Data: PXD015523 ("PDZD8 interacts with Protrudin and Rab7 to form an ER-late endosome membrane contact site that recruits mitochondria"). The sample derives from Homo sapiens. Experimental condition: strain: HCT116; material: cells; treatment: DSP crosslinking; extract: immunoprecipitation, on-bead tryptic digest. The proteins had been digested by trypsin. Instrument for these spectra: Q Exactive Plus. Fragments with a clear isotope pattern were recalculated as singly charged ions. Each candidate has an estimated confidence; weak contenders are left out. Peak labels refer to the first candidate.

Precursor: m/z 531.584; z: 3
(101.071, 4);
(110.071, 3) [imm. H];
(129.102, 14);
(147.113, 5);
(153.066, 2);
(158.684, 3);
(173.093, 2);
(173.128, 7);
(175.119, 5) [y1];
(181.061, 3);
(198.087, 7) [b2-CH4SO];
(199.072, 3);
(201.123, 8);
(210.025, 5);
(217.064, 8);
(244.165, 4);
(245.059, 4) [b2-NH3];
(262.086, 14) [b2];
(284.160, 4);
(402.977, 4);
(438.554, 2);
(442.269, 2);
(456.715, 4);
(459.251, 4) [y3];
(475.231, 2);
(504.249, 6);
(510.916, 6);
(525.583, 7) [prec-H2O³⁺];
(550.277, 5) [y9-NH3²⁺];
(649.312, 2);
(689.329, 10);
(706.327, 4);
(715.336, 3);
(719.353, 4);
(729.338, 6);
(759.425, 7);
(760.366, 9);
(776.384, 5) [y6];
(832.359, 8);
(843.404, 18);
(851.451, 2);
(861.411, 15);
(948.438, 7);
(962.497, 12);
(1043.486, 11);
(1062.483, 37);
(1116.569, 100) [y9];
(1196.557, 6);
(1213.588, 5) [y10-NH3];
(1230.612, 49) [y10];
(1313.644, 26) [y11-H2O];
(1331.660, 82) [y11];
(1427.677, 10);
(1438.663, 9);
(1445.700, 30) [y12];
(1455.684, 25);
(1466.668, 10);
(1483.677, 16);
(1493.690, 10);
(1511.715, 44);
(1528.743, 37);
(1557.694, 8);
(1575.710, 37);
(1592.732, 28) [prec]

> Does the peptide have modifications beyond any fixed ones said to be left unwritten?
Yes. The peptide carries the following: oxidation on M1.

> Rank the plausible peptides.
M(+15.99)NTNPSRGPYHFR
Confidence: 99%

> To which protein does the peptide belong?
Large ribosomal subunit protein uL13 (RPL13A, P40429), residues 62 to 74.

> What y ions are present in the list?
y1, y3, y6, y9, y10, y11 and y12.

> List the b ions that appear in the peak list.
b2.